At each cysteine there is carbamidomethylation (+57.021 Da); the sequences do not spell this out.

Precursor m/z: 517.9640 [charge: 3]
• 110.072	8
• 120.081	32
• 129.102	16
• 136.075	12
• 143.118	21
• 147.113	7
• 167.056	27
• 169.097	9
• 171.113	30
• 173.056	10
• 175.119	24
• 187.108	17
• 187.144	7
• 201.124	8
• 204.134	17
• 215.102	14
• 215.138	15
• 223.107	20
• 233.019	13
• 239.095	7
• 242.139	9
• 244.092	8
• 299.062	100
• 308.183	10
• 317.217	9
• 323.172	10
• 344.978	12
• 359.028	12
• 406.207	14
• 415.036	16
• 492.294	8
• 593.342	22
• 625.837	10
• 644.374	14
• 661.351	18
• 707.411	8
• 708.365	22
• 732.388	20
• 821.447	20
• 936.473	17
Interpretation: VALPPQTLASADALGK 90%
Modifications: none
Calculated monoisotopic mass: 1550.8668 Da
Mass error: +2.2 ppm
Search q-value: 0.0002
Precursor neutral mass: 1550.870 Da
Peak assignments: 171.113 = b2+, 143.118 = a2+, 732.388 = y8+, 661.351 = y7+, 204.134 = y2+, 187.108 = y2-NH3+, 129.102 = y1-H2O+, 625.837 = y13-H2O++, 323.172 = internal PPQ, 317.217 = y3+, 707.411 = b7+, 147.113 = y1+
Further peaks fit a co-eluting peptide: VDLDTGFLR [z=2] - 175.119 = y1+, 215.102 = b2+, 492.294 = y4+, 593.342 = y5+, 708.365 = y6+, 821.447 = y7+, 936.473 = y8+

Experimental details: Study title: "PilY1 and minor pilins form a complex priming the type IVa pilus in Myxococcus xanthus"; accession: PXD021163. Organism: Myxococcus xanthus DK 1622. Conditions of this sample: strain: DK1622 derivative. The enzyme used for digestion was trypsin. Instrument for these spectra: Q Exactive.